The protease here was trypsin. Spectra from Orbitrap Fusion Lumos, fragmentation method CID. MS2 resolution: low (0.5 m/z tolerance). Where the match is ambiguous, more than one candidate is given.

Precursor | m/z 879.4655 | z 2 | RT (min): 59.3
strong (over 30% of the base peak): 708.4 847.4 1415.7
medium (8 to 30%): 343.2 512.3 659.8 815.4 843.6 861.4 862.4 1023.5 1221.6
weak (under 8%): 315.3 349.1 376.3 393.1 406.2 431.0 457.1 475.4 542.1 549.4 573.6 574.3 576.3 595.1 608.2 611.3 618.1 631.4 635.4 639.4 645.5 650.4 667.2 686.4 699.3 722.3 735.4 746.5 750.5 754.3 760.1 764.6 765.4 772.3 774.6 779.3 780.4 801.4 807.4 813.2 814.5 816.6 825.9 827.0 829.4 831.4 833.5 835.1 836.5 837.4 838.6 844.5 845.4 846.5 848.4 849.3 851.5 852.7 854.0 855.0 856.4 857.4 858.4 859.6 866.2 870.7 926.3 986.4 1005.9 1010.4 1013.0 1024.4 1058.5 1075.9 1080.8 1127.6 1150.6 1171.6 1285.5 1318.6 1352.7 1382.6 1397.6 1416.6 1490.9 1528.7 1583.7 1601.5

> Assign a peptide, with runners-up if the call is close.
[TMT6plex]-LPPPTPPGPPGDAC[Carbamidomethyl]R 99%

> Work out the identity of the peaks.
[(315.3, "a1"), (343.2, "b1"), (406.2, "y3"), (512.3, "y10^2+"), (611.3, "y12^2+"), (659.8, "y13^2+"), (708.4, "y14^2+"), (735.4, "b5"), (754.3, "y7-H2O"), (829.4, "y8"), (1023.5, "y10"), (1024.4, "y10 13C"), (1221.6, "y12"), (1318.6, "y13"), (1352.7, "b12"), (1397.6, "y14-H2O"), (1415.7, "y14"), (1416.6, "y14 13C")]

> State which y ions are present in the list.
y3, y8, y10, y12, y13 and y14.

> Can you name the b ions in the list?
b1, b5 and b12.